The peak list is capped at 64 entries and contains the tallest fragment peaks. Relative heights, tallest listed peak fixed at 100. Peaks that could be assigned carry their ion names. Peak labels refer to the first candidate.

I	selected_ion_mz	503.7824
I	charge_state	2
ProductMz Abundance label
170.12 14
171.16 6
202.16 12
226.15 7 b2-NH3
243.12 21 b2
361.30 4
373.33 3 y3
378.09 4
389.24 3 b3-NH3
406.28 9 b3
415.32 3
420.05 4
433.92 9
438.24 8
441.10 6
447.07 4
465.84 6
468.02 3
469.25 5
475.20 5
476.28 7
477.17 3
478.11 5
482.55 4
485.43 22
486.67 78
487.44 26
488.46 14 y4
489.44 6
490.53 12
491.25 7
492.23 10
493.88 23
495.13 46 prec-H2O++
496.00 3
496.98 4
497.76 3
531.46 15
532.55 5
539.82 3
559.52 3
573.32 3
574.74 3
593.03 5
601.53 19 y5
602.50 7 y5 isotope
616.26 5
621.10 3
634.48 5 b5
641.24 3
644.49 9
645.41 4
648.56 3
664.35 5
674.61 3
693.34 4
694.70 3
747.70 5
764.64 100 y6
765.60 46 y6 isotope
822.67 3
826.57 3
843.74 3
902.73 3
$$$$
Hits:
#1 NQYLDILK: 0.99
Error: +0.7 ppm
Explained intensity: 41%
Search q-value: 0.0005
Order not shown by the fragments: N1-Q2, I6-K8

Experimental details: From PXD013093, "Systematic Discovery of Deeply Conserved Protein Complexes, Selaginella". Species: Selaginella moellendorffii. Recorded for this sample: run type: fraction series; material: green tissue; extract: native protein extract, size exclusion chromatography; fraction: SEC fraction 23. Protease: trypsin. Source instrument: Orbitrap Fusion Lumos. Fragment m/z values are accurate only to about 0.5.